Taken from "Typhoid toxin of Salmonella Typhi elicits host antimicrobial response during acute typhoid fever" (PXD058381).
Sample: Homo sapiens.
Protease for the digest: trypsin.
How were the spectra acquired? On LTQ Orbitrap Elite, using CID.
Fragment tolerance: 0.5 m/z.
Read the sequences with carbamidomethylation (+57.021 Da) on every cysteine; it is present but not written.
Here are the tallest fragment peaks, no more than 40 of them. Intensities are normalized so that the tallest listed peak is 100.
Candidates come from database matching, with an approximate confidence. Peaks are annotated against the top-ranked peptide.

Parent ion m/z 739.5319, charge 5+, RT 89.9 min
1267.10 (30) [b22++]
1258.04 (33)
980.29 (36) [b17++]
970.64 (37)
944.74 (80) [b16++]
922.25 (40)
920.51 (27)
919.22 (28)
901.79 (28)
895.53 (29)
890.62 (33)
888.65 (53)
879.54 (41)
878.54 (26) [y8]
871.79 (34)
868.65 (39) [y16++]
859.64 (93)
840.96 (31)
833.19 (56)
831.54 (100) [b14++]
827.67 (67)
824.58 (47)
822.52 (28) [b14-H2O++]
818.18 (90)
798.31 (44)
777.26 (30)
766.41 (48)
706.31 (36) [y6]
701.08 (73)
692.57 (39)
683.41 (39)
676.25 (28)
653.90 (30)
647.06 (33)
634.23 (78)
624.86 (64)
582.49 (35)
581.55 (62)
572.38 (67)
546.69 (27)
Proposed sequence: ADDKVYPGEQYTYMLLATEEQSPGEGDGNCVTR
Estimated confidence: 0.90
Modifications: only the fixed ones
Chemical formula: C156H237N41O59S2
Calculated monoisotopic mass: 3692.6247 Da
Explained intensity: 20%
Cleavages seen: 6 of 32
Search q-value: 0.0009
From protein: Ceruloplasmin (CP, P00450)
Position in protein: 145-177
Species: Homo sapiens